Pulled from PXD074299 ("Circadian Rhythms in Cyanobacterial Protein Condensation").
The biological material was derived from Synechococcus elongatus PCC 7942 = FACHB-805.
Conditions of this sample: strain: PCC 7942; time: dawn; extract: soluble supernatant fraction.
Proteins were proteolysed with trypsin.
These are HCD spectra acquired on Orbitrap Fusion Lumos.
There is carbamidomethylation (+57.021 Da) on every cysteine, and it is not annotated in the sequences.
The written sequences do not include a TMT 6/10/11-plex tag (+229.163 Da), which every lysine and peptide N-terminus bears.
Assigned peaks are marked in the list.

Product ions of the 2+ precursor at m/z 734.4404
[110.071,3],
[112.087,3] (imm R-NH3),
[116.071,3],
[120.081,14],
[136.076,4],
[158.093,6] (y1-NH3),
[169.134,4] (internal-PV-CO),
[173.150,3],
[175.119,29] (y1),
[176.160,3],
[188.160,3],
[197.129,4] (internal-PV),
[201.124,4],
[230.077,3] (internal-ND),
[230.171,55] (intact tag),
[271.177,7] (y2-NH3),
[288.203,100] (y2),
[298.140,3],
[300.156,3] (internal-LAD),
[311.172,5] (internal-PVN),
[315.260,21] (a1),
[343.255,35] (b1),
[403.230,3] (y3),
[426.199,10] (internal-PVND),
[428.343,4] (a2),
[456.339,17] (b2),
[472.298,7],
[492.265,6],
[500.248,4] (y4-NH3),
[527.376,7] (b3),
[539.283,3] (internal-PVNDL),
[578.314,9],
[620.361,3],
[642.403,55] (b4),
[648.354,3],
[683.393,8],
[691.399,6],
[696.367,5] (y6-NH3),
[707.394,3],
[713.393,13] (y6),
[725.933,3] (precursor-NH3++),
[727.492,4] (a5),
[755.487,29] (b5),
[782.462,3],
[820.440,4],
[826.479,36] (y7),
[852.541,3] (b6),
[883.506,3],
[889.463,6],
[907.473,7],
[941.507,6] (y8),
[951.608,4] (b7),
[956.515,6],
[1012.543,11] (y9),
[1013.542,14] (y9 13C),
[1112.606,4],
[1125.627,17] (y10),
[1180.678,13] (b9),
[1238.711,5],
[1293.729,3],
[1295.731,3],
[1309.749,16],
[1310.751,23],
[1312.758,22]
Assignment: LLADLPVNDLR [99%]
Mods: only the fixed ones
Chemical formula: C63[13C]4H115N16[15N]O19
Calculated mass: 1466.8660 Da
Precursor error: +0.2 ppm
Matched intensity: 74%
Backbone bonds with an ion: 10 of 10
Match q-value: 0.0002
Neutral mass: 1466.866 Da